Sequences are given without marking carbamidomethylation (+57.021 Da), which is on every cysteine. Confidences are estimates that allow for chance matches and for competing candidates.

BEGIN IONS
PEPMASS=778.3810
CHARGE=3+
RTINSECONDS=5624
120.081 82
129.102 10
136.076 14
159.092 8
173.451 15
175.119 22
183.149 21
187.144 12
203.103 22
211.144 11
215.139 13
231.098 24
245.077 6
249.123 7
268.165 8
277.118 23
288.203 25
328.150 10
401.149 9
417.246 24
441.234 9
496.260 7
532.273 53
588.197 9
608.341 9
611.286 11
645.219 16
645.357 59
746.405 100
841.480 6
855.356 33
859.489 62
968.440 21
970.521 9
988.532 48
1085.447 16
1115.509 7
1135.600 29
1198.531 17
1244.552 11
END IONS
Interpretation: TEPIGPMDEDLFELTLDEIR 99%
Mods: none
Mass error: +2.9 ppm
Share of listed intensity explained: 84%
Cleavages seen: 13 of 19
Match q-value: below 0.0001
Protein match: Glutamine synthetase (glnA, A0AA86E056)
Taxon: Sulfurospirillum multivorans
Order not shown by the fragments: T1-E2, G5-D10
Fragment assignments: y1 (175.119), y2 (288.203), y3 (417.246), y4 (532.273), y5 (645.357), y6 (746.405), y7 (859.489), y8 (988.532), y9 (1135.600), b2 (231.098), b3 (328.150), b4 (441.234), b10 (1085.447), b11 (1198.531), y7-H2O (841.480), y8-H2O (970.521), a2 (203.103), internal PI-CO (183.149), internal LT-CO (187.144), internal PI (211.144), internal LT (215.139), internal DE (245.077), internal FE-CO (249.123), internal PIG (268.165), internal FE (277.118), internal GPMD (401.149), internal PIGPM (496.260), internal PMDED (588.197), internal PIGPMD (611.286), imm(F) (120.081)

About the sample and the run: The study's record names Sulfurospirillum multivorans and Sulfurospirillum cavolei NBRC 109482. Sample details: material: cells; extract: crude extract, short SDS gel cleanup. Proteolysis: trypsin. Acquisition details: instrument Orbitrap Fusion, fragmentation HCD.